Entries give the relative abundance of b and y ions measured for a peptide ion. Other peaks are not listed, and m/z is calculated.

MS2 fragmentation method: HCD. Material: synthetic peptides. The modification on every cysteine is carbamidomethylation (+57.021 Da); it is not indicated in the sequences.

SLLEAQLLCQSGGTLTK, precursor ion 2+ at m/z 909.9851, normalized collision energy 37
147.1128		1100 <y1>
201.1234		9999 <b2>
248.1605		3100 <y2>
314.2074		3899 <b3>
361.2445		1500 <y3>
396.2165		100 <y8++>
443.2500		2199 <b4>
462.2922		1400 <y4>
476.2318		100 <y9++>
514.2871		1400 <b5>
519.3137		1899 <y5>
576.3351		3899 <y6>
642.3457		900 <b6>
663.3672		5000 <y7>
755.4298		700 <b7>
791.4258		1999 <y8>
951.4564		6899 <y9>
1064.5405		6098 <y10>
1177.6245		3100 <y11>
1305.6831		1200 <y12>
1376.7202		1700 <y13>
1505.7628		500 <y14>

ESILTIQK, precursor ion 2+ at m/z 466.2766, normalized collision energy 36
147.1128		5732 <y1>
217.0819		1686 <b2>
275.1714		7753 <y2>
330.1660		337 <b3>
388.2554		4606 <y3>
489.3031		9999 <y4>
602.3872		7304 <y5>
715.4713		562 <y6>
802.5033		337 <y7>

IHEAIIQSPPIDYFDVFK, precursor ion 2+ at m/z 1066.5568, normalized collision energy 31
147.1128		1000 <y1>
251.1503		7099 <b2>
294.1812		1800 <y2>
380.1928		6000 <b3>
393.2496		1000 <y3>
451.2299		9999 <b4>
508.2766		1100 <y4>
564.3140		8500 <b5>
655.3450		1200 <y5>
677.3981		3701 <b6>
805.4567		1600 <b7>
818.4083		2500 <y6>
892.4887		2199 <b8>
933.4352		1300 <y7>
1010.0148		300 <y17++>
1143.5721		1000 <y9>
1240.6249		8598 <y10>
1314.7052		300 <b12>
1327.6569		3798 <y11>
1455.7155		700 <y12>
1568.7996		2700 <y13>
1681.8835		900 <y14>
1752.9207		600 <y15>
1881.9633		800 <y16>

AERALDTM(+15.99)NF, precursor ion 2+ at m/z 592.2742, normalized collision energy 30
166.0863		4299 <y1>
201.0870		1000 <b2>
280.1292		6699 <y2>
328.6718		100 <b6++>
357.1881		2199 <b3>
379.1956		1400 <b7++>
427.1646		1400 <y3>
428.2252		1300 <b4>
452.7133		3100 <b8++>
509.7347		1200 <b9++>
528.2123		600 <y4>
541.3093		7001 <b5>
643.2392		200 <y5>
656.3362		9999 <b6>
757.3839		6699 <b7>
904.4193		9701 <b8>
983.4615		400 <y8>
1018.4622		2600 <b9>

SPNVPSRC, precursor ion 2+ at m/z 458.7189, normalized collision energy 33
185.0921		1000 <b2>
260.1208		200 <y4++>
299.1350		1200 <b3>
398.2034		500 <b4>
415.2029		500 <y7++>
422.1816		300 <y3>
519.2344		9999 <y4>
618.3028		1899 <y5>
732.3458		3000 <y6>

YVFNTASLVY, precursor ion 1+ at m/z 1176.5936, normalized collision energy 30
263.1390		9999 <b2>
281.1496		1999 <y2>
410.2074		3999 <b3>
524.2504		2700 <b4>
625.2980		4199 <b5>
696.3351		2400 <b6>
783.3672		1999 <b7>
896.4512		1800 <b8>

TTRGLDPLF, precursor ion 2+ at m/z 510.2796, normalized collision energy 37
166.0863		2600 <y1>
279.1703		200 <y2>
322.6718		500 <b6++>
359.2037		300 <b3>
371.1981		800 <b7++>
376.2231		200 <y3>
416.2252		100 <b4>
529.3093		800 <b5>
644.3362		9999 <b6>
741.3890		3200 <b7>
854.4730		1100 <b8>

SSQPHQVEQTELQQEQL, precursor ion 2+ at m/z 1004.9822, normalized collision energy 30
260.1605		5200 <y2>
389.2031		1600 <y3>
517.2617		3401 <y4>
537.2416		1999 <b5>
626.2836		3501 <b11++>
645.3203		2300 <y5>
665.3002		5200 <b6>
682.8257		1400 <b12++>
764.3686		8300 <b7>
810.8843		3601 <b14++>
875.4056		4299 <b15++>
893.4112		5400 <b8>
1021.4697		4799 <b9>
1122.5175		2800 <b10>
1251.5601		9398 <b11>
1364.6440		9999 <b12>
1492.7026		7001 <b13>
1620.7612		2300 <b14>
1749.8038		1400 <b15>

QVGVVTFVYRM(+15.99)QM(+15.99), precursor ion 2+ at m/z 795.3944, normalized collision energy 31
166.0532		857 <y1>
228.1343		8285 <b2>
285.1557		7997 <b3>
384.2242		7001 <b4>
441.1472		571 <y3>
483.2926		1571 <b5>
597.2484		2571 <y4>
760.3116		5712 <y5>
859.3801		5288 <y6>
1006.4485		5288 <y7>
1107.4962		9999 <y8>
1206.5646		6142 <y9>
1362.6544		4284 <y11>

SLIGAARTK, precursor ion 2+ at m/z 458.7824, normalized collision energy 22
147.1128		400 <y1>
201.1234		5400 <b2>
248.1605		200 <y2>
302.1823		300 <y6++>
314.2074		1700 <b3>
358.7243		9999 <y7++>
371.2289		300 <b4>
404.2616		300 <y3>
415.2664		800 <y8++>
442.2660		200 <b5>
475.2987		1000 <y4>
546.3358		1000 <y5>
603.3573		9398 <y6>
669.4042		200 <b7>
716.4413		4599 <y7>
770.4519		200 <b8>

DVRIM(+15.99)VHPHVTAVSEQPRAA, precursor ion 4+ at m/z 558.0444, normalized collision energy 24
161.0921		405 <y2>
207.6266		1081 <y4++>
271.6559		270 <y5++>
317.1932		135 <y3>
336.1772		270 <y6++>
379.6932		1081 <y7++>
414.2459		9999 <y4>
429.2274		540 <y8++>
434.5643		810 <b11+++>
458.2433		1892 <b12+++>
491.2661		946 <b13+++>
515.2698		270 <y10++>
520.2768		2162 <b14+++>
542.3045		4055 <y5>
551.2847		810 <b9++>
563.2910		1351 <b15+++>
600.8190		946 <b10++>
605.9772		1081 <b16+++>
633.3335		270 <y12++>
651.3428		1081 <b11++>
671.3471		2162 <y6>
672.3583		540 <y18+++>
686.8613		6620 <b12++>
690.3618		270 <b18+++>
736.3956		6215 <b13++>
758.3792		3379 <y7>
779.9116		1892 <b14++>
844.4329		1892 <b15++>
857.4476		270 <y8>
867.4506		270 <b7>
908.4622		540 <b16++>
928.4847		270 <y9>

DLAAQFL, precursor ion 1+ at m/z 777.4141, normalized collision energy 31
132.1019		1899 <y1>
229.1183		5600 <b2>
279.1703		2099 <y2>
300.1554		9999 <b3>
371.1925		4599 <b4>
407.2289		500 <y3>
499.2511		1200 <b5>
646.3195		500 <b6>

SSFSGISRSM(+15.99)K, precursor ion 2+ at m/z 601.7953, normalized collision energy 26
147.1128		1000 <y1>
175.0713		1200 <b2>
294.1482		300 <y2>
322.1397		1100 <b3>
381.1802		900 <y3>
397.7131		200 <y7++>
409.1718		1600 <b4>
441.2291		2700 <y8++>
466.1932		600 <b5>
514.7633		9999 <y9++>
528.7426		200 <b10++>
537.2814		700 <y4>
558.2793		2600 <y10++>
579.2773		300 <b6>
624.3134		4599 <y5>
737.3975		1400 <y6>
794.4189		5497 <y7>
822.4105		900 <b8>
881.4509		6098 <y8>
909.4424		700 <b9>
1028.5193		1400 <y9>
1056.4779		900 <b10>